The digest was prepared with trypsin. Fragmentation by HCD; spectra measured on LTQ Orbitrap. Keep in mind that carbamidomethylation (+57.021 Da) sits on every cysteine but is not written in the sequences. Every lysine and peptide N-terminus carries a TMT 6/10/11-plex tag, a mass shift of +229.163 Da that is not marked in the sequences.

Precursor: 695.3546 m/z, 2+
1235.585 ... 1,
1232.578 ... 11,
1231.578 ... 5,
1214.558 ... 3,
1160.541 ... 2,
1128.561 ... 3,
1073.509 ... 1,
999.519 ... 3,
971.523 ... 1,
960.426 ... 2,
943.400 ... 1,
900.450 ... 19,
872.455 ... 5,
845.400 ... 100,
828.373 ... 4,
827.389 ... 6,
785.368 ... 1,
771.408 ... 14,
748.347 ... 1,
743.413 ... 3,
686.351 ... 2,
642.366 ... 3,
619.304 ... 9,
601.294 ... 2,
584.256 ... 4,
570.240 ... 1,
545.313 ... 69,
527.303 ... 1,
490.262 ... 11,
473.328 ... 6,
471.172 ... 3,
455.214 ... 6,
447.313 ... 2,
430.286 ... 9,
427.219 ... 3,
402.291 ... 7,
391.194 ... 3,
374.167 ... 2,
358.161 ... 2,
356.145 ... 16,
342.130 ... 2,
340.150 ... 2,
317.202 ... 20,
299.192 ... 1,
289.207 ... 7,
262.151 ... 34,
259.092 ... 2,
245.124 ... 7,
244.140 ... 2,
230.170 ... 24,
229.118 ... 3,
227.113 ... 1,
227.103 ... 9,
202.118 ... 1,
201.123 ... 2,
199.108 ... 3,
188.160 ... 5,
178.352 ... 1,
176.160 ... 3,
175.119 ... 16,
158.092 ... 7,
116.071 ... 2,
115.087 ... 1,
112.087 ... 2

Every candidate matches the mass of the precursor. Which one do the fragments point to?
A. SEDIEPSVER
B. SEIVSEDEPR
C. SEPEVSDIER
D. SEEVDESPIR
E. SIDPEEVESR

Candidate E: SIDPEEVESR.

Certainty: very strong
Assignments: R-NH3 immonium (112.087); y1-NH3 (158.092); y1 (175.119); int. PE-CO (199.108); int. ID-CO (201.123); int. PE (227.103); int. ID (229.118); tag ion (230.170); y2-H2O (244.140); y2-NH3 (245.124); int. EE (259.092); y2 (262.151); a1 (289.207); b1 (317.202); int. EEV-H2O (340.150); int. DPE (342.130); int. PEE (356.145); int. EEV (358.161); y3-NH3 (374.167); y3 (391.194); a2 (402.291); b2 (430.286); int. IDPE (455.214); int. DPEE (471.172); y4 (490.262); b3-H2O (527.303); b3 (545.313); int. PEEVE (584.256); y5-H2O (601.294); y5 (619.304); b4 (642.366); precursor-H2O²⁺ (686.351); a5 (743.413); y6 (748.347); b5 (771.408); y7-H2O (827.389); y7-NH3 (828.373); y7 (845.400); a6 (872.455); b6 (900.450); y8-NH3 (943.400); y8 (960.426); a7 (971.523); b7 (999.519); y9 (1073.509); b8 (1128.561)